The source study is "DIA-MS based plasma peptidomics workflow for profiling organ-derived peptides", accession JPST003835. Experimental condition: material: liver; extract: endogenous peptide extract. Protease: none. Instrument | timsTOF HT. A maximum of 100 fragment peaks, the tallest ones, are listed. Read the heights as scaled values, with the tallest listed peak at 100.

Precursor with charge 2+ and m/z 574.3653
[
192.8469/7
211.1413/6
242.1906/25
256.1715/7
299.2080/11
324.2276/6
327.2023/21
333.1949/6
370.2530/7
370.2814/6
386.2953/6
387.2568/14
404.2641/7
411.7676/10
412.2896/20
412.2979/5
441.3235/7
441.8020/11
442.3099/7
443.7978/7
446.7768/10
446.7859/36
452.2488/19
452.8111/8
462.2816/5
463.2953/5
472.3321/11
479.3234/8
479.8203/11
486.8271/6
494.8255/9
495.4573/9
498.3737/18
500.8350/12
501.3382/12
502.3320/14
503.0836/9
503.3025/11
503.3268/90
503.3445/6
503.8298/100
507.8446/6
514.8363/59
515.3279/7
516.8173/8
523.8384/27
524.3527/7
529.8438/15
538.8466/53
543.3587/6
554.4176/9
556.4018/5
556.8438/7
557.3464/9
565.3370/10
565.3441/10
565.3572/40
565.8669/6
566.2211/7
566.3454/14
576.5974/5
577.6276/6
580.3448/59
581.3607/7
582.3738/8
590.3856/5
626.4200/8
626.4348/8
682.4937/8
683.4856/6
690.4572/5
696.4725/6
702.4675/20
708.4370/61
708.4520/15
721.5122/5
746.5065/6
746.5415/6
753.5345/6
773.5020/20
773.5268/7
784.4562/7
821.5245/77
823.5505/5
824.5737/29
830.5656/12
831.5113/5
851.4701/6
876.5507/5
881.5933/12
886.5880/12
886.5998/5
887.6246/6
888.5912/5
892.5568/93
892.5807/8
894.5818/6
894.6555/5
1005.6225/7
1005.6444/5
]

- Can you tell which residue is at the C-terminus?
  Threonine [T].

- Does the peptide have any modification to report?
  No, none to report.

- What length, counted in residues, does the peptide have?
  Length: 11 residues.

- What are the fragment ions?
  a(4) at 299.2080, b(4) at 327.2023, int KGF at 333.1949, int LKK at 370.2814, int KKKG at 442.3099, y(8)^2 at 446.7859, y(4) at 452.2488, int LKKK at 498.3737, y(9)^2 at 503.3268, y(9)^2 iso1 at 503.8298, b(10)^2 at 514.8363, y(10)-H2O^2 at 529.8438, y(10)^2 at 538.8466, precursor-H2O^2 at 565.3572, y(5) at 580.3448, b(7) at 696.4725, y(6) at 708.4370, y(7) at 821.5245, b(8) at 824.5737, b(9) at 881.5933, y(8) at 892.5568, y(9) at 1005.6444

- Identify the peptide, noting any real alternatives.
  AAIALKKKGFT
How sure: 0.99